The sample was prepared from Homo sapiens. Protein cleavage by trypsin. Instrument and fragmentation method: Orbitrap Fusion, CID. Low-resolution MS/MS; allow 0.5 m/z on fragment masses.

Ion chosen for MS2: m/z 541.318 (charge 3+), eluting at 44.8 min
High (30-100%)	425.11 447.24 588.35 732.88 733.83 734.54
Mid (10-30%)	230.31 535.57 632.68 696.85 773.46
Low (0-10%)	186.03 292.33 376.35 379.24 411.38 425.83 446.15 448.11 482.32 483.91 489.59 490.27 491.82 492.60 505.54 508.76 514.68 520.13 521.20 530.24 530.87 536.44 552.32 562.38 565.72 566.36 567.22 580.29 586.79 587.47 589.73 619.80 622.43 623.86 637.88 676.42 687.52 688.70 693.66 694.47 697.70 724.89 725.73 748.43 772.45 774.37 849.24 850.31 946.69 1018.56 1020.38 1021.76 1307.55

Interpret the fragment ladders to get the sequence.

Neutral mass 1620.932 Da (precursor m/z 541.318, 3+).

The y-ion series, read from the C-terminus, with a start of 19.018 (water plus a proton):
y1 376.35: +357.33 = K(+229.16)
y2 447.24: +70.89 = A
y3 562.38: +115.14 = D
y4 676.42: +114.04 = N
y5 773.46: +97.04 = P
Going from the last y ion to the whole peptide (MH+): 848.48 = a stretch that the mass alone does not identify

b ladder (N-terminus first), start = proton (1.007):
b1 379.24: +378.23 = C(+45.99) with the terminal +229.16
b? 946.69: +567.45 = a stretch that the mass alone does not identify

The complement of y 773.46 lies 470.25 from b 379.24: a mass that would fit K(+229.16) + L/I

Sequence with mass gaps: [TMT6plex]-C[Methylthio][470.25]PNDAK[TMT6plex].

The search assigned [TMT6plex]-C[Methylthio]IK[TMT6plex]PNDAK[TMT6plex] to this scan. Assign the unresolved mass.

IK[TMT6plex] accounts for the 470.25 gap (calc. 470.342).
Whole peptide: calculated 1620.930 Da, measured 1620.932.

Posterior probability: 0.99
Explained peaks: 588.35 (b6²⁺), 447.24 (y2), 425.11 (b3²⁺), 535.57 (p-H2O³⁺), 773.46 (y5), 622.43 (y7²⁺), 530.87 (b5²⁺), 623.86 (b7²⁺), 448.11 (y2 M+1), 376.35 (y1), 379.24 (b1), 774.37 (y5 M+1), 562.38 (y3), 946.69 (b4), 676.42 (y4)